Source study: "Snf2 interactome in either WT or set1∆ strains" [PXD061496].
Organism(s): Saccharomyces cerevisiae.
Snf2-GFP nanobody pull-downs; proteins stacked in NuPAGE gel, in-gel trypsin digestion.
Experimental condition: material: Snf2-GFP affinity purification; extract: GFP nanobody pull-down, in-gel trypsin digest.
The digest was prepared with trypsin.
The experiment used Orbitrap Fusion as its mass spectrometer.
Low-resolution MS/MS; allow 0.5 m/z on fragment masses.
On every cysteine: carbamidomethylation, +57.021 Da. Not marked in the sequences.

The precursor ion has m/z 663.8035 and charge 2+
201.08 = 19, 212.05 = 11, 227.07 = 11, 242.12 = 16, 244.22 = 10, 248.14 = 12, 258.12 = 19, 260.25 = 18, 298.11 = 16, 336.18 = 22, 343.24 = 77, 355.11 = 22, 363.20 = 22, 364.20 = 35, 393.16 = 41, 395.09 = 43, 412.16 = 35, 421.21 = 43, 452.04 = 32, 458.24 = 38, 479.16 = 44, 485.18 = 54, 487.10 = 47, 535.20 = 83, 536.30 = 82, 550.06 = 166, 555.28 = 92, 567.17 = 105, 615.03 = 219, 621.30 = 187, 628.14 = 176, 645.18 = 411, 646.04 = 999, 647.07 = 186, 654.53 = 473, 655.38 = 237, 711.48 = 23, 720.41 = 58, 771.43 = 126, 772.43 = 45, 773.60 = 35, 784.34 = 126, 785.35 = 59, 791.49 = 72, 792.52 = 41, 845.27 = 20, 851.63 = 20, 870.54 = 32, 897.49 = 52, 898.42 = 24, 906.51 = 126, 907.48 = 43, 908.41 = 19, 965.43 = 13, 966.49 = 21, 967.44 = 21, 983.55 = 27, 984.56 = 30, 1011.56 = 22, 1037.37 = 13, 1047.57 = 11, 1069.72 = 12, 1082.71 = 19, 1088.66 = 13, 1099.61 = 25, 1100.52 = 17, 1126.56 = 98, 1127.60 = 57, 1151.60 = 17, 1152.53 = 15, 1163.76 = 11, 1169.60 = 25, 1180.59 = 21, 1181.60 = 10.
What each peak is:
260.25  y2
720.41  y6
791.49  y7
906.51  y8
1126.56  y10
421.21  b4
536.30  b5
907.48  b9
1180.59  b11
535.20  y4 or y9++
654.53  p-H2O++
908.41  b9 13C
1127.60  y10 13C
1181.60  b11 13C
Candidates, best first:
* SIGYDAANDCIK, 99%
Mods: only the fixed ones; Error: +0.2 ppm; Matched intensity: 22%; Bond coverage: 7 of 11; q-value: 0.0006; Measured neutral mass: 1325.592 Da; Order not fixed by the main ion series: S1-I2, G3-Y4, A7-D9